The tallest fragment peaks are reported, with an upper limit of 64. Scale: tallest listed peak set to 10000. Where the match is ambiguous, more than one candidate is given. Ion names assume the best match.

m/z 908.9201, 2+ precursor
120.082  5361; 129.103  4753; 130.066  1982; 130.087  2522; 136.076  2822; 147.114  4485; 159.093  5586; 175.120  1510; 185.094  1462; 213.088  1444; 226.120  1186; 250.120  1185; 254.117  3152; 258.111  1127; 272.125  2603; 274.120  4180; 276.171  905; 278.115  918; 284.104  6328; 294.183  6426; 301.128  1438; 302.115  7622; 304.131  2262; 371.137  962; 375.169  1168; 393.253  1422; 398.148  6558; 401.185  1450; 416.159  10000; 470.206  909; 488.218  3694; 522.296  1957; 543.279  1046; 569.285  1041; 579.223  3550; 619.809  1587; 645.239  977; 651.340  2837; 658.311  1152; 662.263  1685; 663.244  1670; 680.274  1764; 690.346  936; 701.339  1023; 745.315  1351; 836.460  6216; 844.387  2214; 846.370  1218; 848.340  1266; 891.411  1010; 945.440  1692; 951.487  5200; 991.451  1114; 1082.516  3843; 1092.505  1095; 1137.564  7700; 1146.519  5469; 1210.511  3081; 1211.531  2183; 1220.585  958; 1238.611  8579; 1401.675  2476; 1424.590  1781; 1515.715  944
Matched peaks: b(3) 416.159 | y(10) 1238.611 | y(9) 1137.564 | b(2) 302.115 | b(3)-H2O 398.148 | y(2) 294.183 | b(2)-H2O 284.104 | y(7) 836.460 | immonium W 159.093 | immonium F 120.082 | y(8) 951.487 | y(1)-H2O 129.103 | y(1) 147.114 | a(2) 274.120 | b(4) 579.223 | y(5) 651.340 | immonium Y 136.076 | y(1)-NH3 130.087 | y(11) 1401.675 | y(4) 522.296 | b(11) 1424.590 | b(5) 680.274 | b(5)-H2O 662.263 | b(5)-NH3 663.244 | y(10)^2 619.809 | y(3) 393.253 | b(6)-H2O 848.340 | int. NY-CO 250.120 | y(9)^2 569.285 | y(11)^2 701.339 | y(12) 1515.715 | int. NY 278.115 | y(2)-H2O 276.171
Proposed peptide: [Formyl]-SWNYTWDGKEEVFK (80%); S[Formyl]WNYTWDGKEEVFK (10%)
Same sequence; the site is what is uncertain.
Species: Arabidopsis thaliana | Neutral mass: 1815.826 Da

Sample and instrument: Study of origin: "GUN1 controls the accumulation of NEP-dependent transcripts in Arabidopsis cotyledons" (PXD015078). The biological material was derived from Arabidopsis thaliana. Experimental condition: strain: Col-0; genotype: wild type; material: seedlings (cotyledons); treatment: lincomycin; time: 6 days after sowing; extract: soluble protein fraction. Cleaved with trypsin. Which instrument? Q Exactive.